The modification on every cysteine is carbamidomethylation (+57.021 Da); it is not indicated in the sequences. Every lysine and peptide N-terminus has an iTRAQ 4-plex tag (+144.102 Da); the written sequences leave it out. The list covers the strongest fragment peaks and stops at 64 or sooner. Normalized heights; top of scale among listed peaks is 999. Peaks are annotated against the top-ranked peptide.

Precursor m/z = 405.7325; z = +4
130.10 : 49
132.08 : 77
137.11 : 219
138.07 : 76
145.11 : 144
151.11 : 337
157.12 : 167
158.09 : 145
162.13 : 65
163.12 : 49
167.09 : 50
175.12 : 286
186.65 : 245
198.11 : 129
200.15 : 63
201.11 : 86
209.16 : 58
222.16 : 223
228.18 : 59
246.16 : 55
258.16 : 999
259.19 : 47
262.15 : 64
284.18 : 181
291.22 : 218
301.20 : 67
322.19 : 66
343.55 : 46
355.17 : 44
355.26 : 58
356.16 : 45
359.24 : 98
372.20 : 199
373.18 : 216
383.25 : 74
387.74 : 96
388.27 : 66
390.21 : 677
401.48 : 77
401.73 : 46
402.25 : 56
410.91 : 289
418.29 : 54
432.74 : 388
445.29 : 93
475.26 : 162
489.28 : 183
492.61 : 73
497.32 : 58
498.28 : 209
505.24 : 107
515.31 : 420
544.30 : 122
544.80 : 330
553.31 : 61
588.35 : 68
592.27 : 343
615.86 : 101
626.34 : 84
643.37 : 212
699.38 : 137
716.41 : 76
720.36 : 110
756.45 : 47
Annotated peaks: b3++ at 258.16; y3+ at 390.21; b3+ at 515.31; y6++ at 432.74; y5+ at 592.27; b1++ at 151.11; y8-NH3++ at 544.80; b8+++ at 410.91; y1+ at 175.12; y3-NH3+ at 373.18; b4+ at 643.37; b3-NH3+ at 498.28; y3-H2O+ at 372.20; y7++ at 489.28; KSD internal at 475.26; y1-NH3+ at 158.09; whole tag at 145.11; y8-H2O++ at 544.30; y4+ at 505.24; b8++ at 615.86; b4-NH3+ at 626.34; prec-NH3++++ at 401.48; b2-NH3+ at 383.25; LKSD internal at 588.35; b4++ at 322.19; y2+ at 262.15; y8++ at 553.31; b5+ at 756.45; prec-NH3++++ iso1 at 401.73; b6+++ at 343.55
Ranked matches:
  RVDQLKSDQSR: 99%
Modified residues: only the fixed ones; Monoisotopic mass: 1618.8995 Da; Precursor mass error: +0.9 ppm; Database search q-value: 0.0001; Source protein: Keratin, type II cytoskeletal 1 (KRT1, P04264); Residues: 241-251; Organism: Homo sapiens; Neutral mass: 1618.901 Da; Order not shown by the fragments: V2-D3

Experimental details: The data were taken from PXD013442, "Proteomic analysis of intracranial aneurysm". The sample was taken from Homo sapiens. Experimental condition: material: brain vessel tissue; groups in itraq mix: control and three intracranial aneurysm subgroups (pooled). Digestion protease: trypsin. The instrument in this experiment was LTQ Orbitrap; ions were fragmented by HCD.